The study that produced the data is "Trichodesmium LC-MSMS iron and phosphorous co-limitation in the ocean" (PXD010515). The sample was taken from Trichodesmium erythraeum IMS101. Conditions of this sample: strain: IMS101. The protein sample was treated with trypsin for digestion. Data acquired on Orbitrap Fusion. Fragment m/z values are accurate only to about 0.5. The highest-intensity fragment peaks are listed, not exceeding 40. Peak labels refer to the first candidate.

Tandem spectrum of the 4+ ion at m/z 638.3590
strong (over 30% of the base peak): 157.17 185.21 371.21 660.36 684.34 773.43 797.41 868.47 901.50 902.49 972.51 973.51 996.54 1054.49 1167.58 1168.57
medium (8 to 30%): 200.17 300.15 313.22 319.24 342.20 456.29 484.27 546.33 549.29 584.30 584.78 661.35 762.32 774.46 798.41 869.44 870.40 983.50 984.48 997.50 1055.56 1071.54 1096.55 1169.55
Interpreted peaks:
901.50,y9
157.17,a2
972.51,y10
660.36,y6
1167.58,b11
902.49,y9 isotope
1168.57,b11 isotope
773.43,y7
973.51,y10 isotope
185.21,b2
1054.49,b10
371.21,b4
584.30,b11++
1055.56,b10 isotope
661.35,y6 isotope
484.27,b5
774.46,y7 isotope
319.24,y3
546.33,y5
456.29,a5
1071.54,y11
Peptide call: AIADLPSKEELLAQVAGAINNIATK
Conf.: 0.99
Other candidates: none close
Mods: none; Precursor mass error: +0.2 ppm; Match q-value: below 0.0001; Protein match: Large ribosomal subunit protein uL10 (rplJ, Q119S8); Location: 126-150; Taxon: Trichodesmium erythraeum; Measured neutral mass: 2549.407 Da; Residues the ladder does not order: A1-I2, A3-D4, P6-E10, L12-Q14, G17-A18, N21-I22, A23-K25